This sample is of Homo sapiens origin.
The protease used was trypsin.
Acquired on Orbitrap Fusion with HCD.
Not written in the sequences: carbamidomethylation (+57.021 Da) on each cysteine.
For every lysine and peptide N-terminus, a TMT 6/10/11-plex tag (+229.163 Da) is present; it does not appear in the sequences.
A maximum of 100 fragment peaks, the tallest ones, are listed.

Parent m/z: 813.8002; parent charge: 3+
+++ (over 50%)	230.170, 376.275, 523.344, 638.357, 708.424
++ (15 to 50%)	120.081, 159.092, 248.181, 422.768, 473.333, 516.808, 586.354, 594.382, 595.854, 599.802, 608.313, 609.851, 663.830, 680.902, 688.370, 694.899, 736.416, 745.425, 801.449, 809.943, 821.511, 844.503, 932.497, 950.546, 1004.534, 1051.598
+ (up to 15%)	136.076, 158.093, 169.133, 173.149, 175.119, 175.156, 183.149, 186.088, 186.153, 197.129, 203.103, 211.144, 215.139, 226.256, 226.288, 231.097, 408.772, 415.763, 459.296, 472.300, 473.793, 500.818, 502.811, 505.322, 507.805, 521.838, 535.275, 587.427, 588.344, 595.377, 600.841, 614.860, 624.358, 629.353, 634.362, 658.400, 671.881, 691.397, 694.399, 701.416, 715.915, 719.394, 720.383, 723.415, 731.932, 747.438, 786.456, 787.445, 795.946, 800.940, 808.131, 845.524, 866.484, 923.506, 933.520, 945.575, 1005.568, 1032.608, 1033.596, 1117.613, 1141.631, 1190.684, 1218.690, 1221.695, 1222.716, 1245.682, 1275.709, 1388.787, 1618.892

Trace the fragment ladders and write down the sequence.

The precursor, m/z 813.8002 with charge state 3+, has neutral mass 2438.379 Da.

The y ladder begins at 19.018 (water plus a proton) and is read from the C-terminus:
y1 376.275: +357.257 = K(+229.16)
y2 523.344: +147.069 = F
y3 594.382: +71.038 = A
y4 708.424: +114.042 = N
y5 821.511: +113.087 = L/I
y6 950.546: +129.035 = E
y7 1051.598: +101.052 = T
y9 1221.695: +170.097 = a gap, perhaps A + V, or G + L/I
Final y -> MH+: 1217.69 = a stretch of undetermined residues

Starting from a proton (1.007), the b series reads from the N-terminus:
b1 587.427: +586.420 = K(+229.16) with the terminal +229.16
b ion 945.575: +358.148 = a stretch of undetermined residues
b ion 1032.608: +87.033 = S
b ion 1218.690: +186.082 = W
b ion 1275.709: +57.019 = G
b ion 1388.787: +113.078 = L/I
b ion 1618.892: +230.105 = a gap, perhaps E + T, or M + V

So far the sequence reads K{358.148}SWGLTELNAFK, with masses in place of the unread parts. Mass does not tell L from I, so L stands for either.

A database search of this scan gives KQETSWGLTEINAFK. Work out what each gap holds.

358.148 Da is QET, whose residues add up to 358.149.
Total: 2438.378 Da calculated, 2438.379 Da from the precursor.

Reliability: 0.99
Assignments: 230.170 [cleaved tag]; 638.357 [b7++]; 376.275 [y1]; 708.424 [y4]; 523.344 [y2]; 594.382 [y3]; 516.808 [b5++]; 809.943 [b10++]; 694.899 [b8++]; 821.511 [y5]; 736.416 [b9-H2O++]; 609.851 [b6++]; 159.092 [immonium W]; 745.425 [b9++]; 422.768 [b3++]; 1051.598 [y7]; 950.546 [y6]; 120.081 [immonium F]; 800.940 [b10-H2O++]; 1275.709 [b7]; 1032.608 [b5]; 231.097 [int ET]; 945.575 [b4]; 1033.596 [y7-H2O]; 629.353 [b7-H2O++]; 587.427 [b1]; 197.129 [int LT-H2O]; 1221.695 [y9]; 808.131 [precursor-NH3+++]; 691.397 [y4-NH3]; 1618.892 [b10]; 215.139 [int LT]; 600.841 [b6-H2O++]; 158.093 [int NA-CO]; 507.805 [b5-H2O++]; 923.506 [b12++]; 203.103 [int ET-CO]; 933.520 [y6-NH3]; 1388.787 [b8]; 1218.690 [b6]; 866.484 [b11++]; 186.088 [int NA]